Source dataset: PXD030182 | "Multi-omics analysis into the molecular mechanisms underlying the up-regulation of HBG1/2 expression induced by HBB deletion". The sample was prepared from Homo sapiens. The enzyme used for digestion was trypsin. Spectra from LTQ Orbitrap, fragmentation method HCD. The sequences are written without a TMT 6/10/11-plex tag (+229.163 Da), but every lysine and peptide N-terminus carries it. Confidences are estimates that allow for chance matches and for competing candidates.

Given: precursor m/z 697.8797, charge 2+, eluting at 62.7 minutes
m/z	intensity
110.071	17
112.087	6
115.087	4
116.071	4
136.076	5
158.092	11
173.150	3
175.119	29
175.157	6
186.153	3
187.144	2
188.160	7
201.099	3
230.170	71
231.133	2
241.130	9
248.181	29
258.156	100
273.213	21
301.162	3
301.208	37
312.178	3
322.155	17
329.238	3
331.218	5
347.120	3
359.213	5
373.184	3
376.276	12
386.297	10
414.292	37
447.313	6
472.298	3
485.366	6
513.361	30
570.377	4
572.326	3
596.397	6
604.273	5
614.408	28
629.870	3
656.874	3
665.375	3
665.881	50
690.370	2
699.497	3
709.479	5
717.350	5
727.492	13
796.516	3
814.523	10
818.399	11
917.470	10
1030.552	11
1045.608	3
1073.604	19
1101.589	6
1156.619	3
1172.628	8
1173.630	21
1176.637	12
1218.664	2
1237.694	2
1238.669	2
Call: ALVTLSSGDM[+15.9949]R (confidence 99%)
Modifications: oxidation on M10
Intensity explained: 73%
Residues whose order the peaks leave open: S7-D9
Peak assignments:
112.087  imm R-NH3
158.092  y1-NH3
175.119  y1
230.170  cleaved tag
258.156  y2-CH4SO
273.213  a1
301.208  b1
322.155  y2
347.120  internal SSGD
373.184  y3-CH4SO
386.297  a2
414.292  b2
485.366  a3
513.361  b3
596.397  b4-H2O
604.273  y6-CH4SO
614.408  b4
665.881  precursor-CH4SO++
699.497  a5
709.479  b5-H2O
717.350  y7-CH4SO
727.492  b5
796.516  b6-H2O
814.523  b6
818.399  y8-CH4SO
917.470  y9-CH4SO
1030.552  y10-CH4SO
1045.608  a9
1073.604  b9